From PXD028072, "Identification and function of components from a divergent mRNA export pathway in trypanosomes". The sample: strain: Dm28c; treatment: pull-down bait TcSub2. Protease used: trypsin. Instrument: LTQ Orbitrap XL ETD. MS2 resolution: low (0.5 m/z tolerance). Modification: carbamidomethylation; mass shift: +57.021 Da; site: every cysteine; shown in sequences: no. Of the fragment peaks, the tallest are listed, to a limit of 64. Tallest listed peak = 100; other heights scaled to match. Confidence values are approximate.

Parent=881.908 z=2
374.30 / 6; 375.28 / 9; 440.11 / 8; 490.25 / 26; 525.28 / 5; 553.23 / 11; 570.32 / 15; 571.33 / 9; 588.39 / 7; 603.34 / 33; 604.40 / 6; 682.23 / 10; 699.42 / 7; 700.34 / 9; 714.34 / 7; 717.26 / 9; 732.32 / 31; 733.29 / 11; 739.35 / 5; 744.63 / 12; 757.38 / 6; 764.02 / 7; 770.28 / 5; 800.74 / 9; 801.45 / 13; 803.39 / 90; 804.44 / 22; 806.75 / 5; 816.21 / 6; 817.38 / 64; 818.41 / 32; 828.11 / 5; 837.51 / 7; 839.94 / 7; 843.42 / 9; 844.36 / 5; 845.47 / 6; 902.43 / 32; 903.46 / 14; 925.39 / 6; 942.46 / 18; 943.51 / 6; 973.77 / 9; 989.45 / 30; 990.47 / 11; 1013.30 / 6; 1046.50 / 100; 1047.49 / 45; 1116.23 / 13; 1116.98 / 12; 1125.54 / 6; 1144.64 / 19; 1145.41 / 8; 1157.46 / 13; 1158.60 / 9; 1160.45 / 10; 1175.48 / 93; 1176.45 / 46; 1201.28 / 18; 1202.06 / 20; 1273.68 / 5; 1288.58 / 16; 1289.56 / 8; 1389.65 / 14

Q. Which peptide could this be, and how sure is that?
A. NGSDTIEGSVAEIDEAR (0.99)

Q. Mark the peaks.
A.
375.28 → y3 +EAR
490.25 → y4 +D
603.34 → y5 +I
732.32 → y6 +E
803.39 → y7 +A
902.43 → y8 +V
989.45 → y9 +S
1046.50 → y10 +G
1175.48 → y11 +E
1288.58 → y12 +I
1389.65 → y13 +T
374.30 → b4
717.26 → b7 +TIE
1160.45 → b12
1273.68 → b13 +I
714.34 → y6-H2O
1157.46 → y11-H2O
570.32 → b6-H2O
700.34 → b7-NH3
757.38 → b8-NH3
942.46 → b10-H2O
1013.30 → b11-H2O
604.40 → y5 isotope
733.29 → y6 isotope
804.44 → y7 isotope
903.46 → y8 isotope
990.47 → y9 isotope
1047.49 → y10 isotope
1158.60 → y11-H2O isotope
1176.45 → y11 isotope
1289.56 → y12 isotope

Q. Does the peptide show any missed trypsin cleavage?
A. No, none.

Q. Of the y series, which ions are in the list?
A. y3, y4, y5, y6, y7, y8, y9, y10, y11, y12 and y13.